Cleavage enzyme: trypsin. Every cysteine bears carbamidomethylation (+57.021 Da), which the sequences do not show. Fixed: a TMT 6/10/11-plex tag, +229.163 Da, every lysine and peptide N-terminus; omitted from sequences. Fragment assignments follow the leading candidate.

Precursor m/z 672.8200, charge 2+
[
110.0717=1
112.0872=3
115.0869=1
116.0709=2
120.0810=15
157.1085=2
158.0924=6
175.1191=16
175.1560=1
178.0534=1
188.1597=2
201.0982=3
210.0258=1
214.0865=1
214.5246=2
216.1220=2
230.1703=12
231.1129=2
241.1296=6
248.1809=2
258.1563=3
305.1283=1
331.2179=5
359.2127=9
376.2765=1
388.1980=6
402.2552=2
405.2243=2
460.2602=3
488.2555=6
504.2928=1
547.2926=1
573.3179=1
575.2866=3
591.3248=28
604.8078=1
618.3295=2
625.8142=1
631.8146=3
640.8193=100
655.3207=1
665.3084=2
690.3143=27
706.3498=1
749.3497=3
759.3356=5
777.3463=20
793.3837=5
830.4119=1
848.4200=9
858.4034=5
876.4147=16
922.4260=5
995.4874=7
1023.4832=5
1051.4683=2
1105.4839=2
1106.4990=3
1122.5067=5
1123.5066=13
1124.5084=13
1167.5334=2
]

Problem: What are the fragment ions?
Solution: y1 +R at 175.1191; y5 at 655.3207; b1 +E at 359.2127; b2 +E at 488.2555; b3 +S at 575.2866; b4 +D at 690.3143; b5 +S at 777.3463; b6 +V at 876.4147; b7 +F at 1023.4832; y1-18 at 157.1085; y1-17 at 158.0924; y2-64 at 258.1563; y2-17 at 305.1283; y3-64 at 405.2243; y4-64 at 504.2928; y5-64 at 591.3248; y6-64 at 706.3498; y7-64 at 793.3837; y8-64 at 922.4260; b5-18 at 759.3356; b6-18 at 858.4034; a1 at 331.2179; a2 at 460.2602; a3 at 547.2926; a5 at 749.3497; a6 at 848.4200; a7 at 995.4874; precursor-64^2 at 640.8193; R-17 immonium at 112.0872; F immonium at 120.0810; cleaved tag at 230.1703

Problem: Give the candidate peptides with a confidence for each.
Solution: EESDSVFM[Oxidation]R
P(correct): 99%
Could also be: none

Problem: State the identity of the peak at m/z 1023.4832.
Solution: At m/z 1023.4832 the ion is b7, which denotes the first 7 residues (EESDSVF), charge 1+.

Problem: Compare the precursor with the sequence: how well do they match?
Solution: The deviation from the calculated m/z of 672.8188 is +1.8 ppm.

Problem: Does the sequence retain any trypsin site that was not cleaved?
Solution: No.

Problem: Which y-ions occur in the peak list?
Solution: y1 and y5.